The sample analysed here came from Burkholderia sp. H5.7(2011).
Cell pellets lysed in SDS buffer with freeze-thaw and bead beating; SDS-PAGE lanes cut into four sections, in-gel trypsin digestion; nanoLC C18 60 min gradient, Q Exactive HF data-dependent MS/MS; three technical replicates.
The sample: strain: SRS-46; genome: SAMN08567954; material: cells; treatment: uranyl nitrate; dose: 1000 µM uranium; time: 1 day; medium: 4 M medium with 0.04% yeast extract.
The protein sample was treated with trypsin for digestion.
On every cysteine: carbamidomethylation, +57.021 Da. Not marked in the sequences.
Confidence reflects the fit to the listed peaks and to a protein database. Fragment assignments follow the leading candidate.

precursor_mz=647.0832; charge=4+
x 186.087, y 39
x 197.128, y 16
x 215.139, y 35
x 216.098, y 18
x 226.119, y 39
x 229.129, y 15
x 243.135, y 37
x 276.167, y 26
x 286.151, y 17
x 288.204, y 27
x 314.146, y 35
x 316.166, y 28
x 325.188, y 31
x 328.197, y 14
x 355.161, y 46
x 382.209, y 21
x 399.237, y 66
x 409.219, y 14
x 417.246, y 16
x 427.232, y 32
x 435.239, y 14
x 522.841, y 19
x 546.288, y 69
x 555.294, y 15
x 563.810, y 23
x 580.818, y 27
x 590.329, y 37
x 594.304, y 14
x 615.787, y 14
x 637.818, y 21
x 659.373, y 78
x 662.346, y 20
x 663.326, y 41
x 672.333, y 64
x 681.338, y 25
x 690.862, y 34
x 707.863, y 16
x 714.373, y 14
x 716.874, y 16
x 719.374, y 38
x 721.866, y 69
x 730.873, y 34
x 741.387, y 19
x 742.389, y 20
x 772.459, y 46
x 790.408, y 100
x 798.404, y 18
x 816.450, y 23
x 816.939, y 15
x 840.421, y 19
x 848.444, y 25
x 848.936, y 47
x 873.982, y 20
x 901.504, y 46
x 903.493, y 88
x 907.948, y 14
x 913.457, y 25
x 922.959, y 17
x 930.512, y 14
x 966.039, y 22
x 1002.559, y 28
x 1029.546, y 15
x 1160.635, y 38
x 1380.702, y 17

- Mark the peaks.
  276.167: y2 +TR
590.329: y5 +GKE
719.374: y6 +E
790.408: y7 +A
903.493: y8 +I
1002.559: y9 +V
1160.635: y11 +GT
580.818: y11^2+
662.346: y12^2+ +Y
1380.702: y13 +G
690.862: y13^2+
741.387: y14^2+ +T
798.404: y15^2+ +N
848.936: y16^2+ +T
186.087: b3 +AGG
314.146: b5 +AG
427.232: b6 +I
742.389: b9 +PAF
840.421: y16-NH3^2+
913.457: y17-H2O^2+
409.219: b6-H2O
286.151: a5
399.237: a6
316.166: int(PAF)

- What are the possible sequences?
  AGGAGIPAFFTNTGYGTVIAEGKETR
Assignment confidence: 99%
Runners-up: n/a
Probable second peptide in the scan: IPNTHLVMHGSSSVPQELLEEIR/4 at m/z 647.34, with y2 288.204, b3 325.188, y3 417.246, y4 546.288, y5 659.373, y6 772.459, y7 901.504